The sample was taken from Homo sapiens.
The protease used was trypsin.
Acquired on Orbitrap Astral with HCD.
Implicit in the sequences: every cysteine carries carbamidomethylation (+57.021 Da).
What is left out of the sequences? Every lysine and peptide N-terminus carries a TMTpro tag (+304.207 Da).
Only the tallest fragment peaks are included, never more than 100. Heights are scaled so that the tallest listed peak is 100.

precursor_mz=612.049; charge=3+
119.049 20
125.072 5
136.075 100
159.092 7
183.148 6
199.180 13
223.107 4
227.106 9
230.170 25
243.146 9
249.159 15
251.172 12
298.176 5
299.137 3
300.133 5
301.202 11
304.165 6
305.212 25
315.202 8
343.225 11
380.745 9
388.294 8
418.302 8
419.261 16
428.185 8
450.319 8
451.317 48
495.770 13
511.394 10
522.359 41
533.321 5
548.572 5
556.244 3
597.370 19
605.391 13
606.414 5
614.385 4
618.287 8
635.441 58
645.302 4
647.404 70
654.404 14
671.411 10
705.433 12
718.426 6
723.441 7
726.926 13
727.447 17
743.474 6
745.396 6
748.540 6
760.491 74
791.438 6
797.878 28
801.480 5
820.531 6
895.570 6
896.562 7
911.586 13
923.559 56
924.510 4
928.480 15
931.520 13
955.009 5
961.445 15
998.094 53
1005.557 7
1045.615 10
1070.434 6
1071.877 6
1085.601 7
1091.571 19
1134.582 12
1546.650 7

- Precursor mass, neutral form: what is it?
  Applying (m/z − 1.00728) × 3 yields 1833.125 Da.

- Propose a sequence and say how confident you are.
  LTQLYYLLAK 99%

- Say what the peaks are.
  imm. Y	136.075
b1	418.302
y1	451.317
y2	522.359
y3	635.441
b3	647.404
b4-NH3	743.474
y4	748.540
b4	760.491
y5	911.586
b5	923.559

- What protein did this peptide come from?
  ADP-ribosylhydrolase ARH1 (ADPRH, P54922), residues 76 to 85.